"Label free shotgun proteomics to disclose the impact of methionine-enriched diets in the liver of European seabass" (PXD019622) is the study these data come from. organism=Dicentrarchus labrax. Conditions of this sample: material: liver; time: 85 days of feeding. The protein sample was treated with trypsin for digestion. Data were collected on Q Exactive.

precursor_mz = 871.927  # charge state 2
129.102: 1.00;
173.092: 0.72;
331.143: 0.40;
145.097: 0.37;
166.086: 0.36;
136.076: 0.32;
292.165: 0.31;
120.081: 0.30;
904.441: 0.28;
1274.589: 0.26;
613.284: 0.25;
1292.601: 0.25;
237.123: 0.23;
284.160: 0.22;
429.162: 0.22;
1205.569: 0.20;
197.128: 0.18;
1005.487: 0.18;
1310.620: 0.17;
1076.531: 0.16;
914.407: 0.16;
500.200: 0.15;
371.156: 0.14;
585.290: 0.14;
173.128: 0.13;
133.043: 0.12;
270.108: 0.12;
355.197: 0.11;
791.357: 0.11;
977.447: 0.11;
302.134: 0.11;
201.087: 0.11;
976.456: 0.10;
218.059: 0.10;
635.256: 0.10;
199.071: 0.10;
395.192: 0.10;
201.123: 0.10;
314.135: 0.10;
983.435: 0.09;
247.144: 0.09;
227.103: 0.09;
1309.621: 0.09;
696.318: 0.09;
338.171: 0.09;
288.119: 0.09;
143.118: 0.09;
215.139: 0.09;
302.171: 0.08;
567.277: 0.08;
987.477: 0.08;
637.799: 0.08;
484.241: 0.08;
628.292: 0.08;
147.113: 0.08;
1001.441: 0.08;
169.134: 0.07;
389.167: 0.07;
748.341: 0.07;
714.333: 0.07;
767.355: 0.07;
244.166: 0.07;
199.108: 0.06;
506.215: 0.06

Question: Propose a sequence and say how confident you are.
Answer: YKPESDAITAESITAF (almost certain, 99%)

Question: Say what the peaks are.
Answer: 120.08: F immonium, 136.08: Y immonium, 166.09: y1, 237.12: y2, 270.11: AES-18 internal, 284.16: SIT-18 internal, 288.12: AES internal, 292.17: b2, 302.13: TAE internal, 302.17: SIT internal, 314.14: PES internal, 338.17: y3, 355.20: KPE internal, 389.17: TAES internal, 429.16: PESD internal, 500.20: PESDA internal, 613.28: PESDAI internal, 637.80: b12-18^2+, 791.36: b7, 904.44: b8, 987.48: b9-18, 1005.49: b9, 1076.53: b10, 1205.57: b11, 1274.59: b12-18, 1292.60: b12

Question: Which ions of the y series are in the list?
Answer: y1, y2 and y3.

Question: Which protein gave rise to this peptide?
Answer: Protein disulfide-isomerase (p4hb, A0A8C4F6Q3), residues 359 to 374; it is shared, with other genes numbering 1.

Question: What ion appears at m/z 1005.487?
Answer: For m/z 1005.487, the assignment is b9: the first 9 residues (YKPESDAIT), charge 1+.